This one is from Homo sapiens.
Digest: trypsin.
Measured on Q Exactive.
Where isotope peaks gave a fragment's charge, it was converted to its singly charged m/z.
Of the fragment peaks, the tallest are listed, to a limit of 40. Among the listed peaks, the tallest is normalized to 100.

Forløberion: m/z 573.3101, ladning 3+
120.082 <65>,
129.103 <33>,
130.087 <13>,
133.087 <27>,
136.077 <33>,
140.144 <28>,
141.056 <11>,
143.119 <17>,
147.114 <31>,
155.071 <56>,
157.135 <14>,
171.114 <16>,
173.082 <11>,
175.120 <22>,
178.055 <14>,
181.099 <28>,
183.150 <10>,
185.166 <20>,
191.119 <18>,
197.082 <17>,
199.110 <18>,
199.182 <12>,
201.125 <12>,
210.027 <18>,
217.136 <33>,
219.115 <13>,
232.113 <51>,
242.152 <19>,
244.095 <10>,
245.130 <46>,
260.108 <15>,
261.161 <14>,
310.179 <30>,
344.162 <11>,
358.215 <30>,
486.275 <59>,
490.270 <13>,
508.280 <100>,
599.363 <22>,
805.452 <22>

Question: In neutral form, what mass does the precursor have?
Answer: 1716.908 Da [(m/z − 1.00728) × 3].

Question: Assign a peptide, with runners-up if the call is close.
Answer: PFLQLAQDPTVPTYK
Confidence: confident

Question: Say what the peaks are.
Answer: 120.082 immonium F, 129.103 y1-H2O, 130.087 y1-NH3, 136.077 immonium Y, 147.114 y1, 171.114 PT-CO internal, 181.099 PT-H2O internal, 199.110 PT internal, 201.125 TV internal, 217.136 a2, 242.152 LQ internal, 244.095 QD internal, 245.130 b2, 261.161 FL internal, 310.179 y2, 358.215 b3, 486.275 b4, 490.270 y4-H2O, 508.280 y4, 599.363 b5, 805.452 y7

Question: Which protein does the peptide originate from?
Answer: PH and SEC7 domain-containing protein 4 (PSD4, Q8NDX1), residues 765 to 779.